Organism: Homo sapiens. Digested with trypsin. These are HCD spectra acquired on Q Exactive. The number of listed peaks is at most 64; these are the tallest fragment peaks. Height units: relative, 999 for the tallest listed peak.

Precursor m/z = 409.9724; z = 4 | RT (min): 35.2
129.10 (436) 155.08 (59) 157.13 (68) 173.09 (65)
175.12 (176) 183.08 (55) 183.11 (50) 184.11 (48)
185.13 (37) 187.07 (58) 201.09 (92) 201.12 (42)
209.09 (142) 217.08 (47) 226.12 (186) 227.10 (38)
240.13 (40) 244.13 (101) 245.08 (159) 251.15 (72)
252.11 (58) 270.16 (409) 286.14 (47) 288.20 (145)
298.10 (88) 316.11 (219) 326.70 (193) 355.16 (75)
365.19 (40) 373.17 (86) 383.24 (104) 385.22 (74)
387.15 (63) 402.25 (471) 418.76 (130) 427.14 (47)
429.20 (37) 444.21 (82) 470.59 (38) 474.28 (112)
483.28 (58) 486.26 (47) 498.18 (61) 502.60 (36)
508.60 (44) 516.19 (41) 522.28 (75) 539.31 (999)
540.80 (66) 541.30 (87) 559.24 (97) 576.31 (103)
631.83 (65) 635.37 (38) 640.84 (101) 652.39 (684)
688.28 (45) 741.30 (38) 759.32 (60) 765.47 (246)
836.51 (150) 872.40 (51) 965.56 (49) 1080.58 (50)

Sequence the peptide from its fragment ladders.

Precursor (4+) at m/z 409.9724: neutral mass 1635.860 Da.

Take water plus a proton (19.018) as the start and read the y series from the C-terminus:
y1 175.12: +156.10 = R
y2 288.20: +113.08 = L/I
y3 402.25: +114.05 = N
y4 539.31: +137.06 = H
y5 652.39: +113.08 = L/I
y6 765.47: +113.08 = L/I
y7 836.51: +71.04 = A
y8 965.56: +129.05 = E
y9 1080.58: +115.02 = D
MH+ minus the last y ion: 556.29 = residues not identified by this step

b series, read from the N-terminus, starting from a proton (1.007):
b ion 486.26: +485.25 = residues not identified by this step
b ion 872.40: +386.14 = residues not identified by this step

Between the cleavages of b 486.26 and y 1080.58, by the precursor mass: 71.04 = A

These steps get as far as (485.25 Da)ADEALLHNLR, leaving the gaps open. Any L could be I.

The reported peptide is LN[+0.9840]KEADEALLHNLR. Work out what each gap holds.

The gap of 485.25 is LN[+0.9840]KE, calculated 485.249.
The whole peptide comes to 1635.858 Da, against 1635.860 measured.

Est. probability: 95%
Matched peaks:
internal-AL-CO: 157.13
internal-EA-CO: 173.09
y1: 175.12
internal-EA-H2O: 183.08
internal-AL: 185.13
internal-AD: 187.07
internal-EA: 201.09
a2: 201.12
internal-DE-CO: 217.08
internal-N[+0.9840]K: 244.13
internal-DE: 245.08
internal-LH: 251.15
internal-HN: 252.11
y4^2: 270.16
y2: 288.20
internal-EAD-H2O: 298.10
internal-EAD: 316.11
y5^2: 326.70
internal-N[+0.9840]KE-H2O: 355.16
internal-LHN: 365.19
internal-N[+0.9840]KE: 373.17
y6^2: 383.24
y3-NH3: 385.22
internal-ADEA: 387.15
y3: 402.25
y7^2: 418.76
internal-DEAL: 429.20
internal-N[+0.9840]KEA: 444.21
y8-H2O^2: 474.28
y8^2: 483.28
b4: 486.26
y13^3: 508.60
y4-NH3: 522.28
y4: 539.31
y9^2: 540.80
y10^2: 576.31
y11-H2O^2: 631.83
y5-NH3: 635.37
y11^2: 640.84
y5: 652.39
y6: 765.47
y7: 836.51
b8: 872.40
y8: 965.56
y9: 1080.58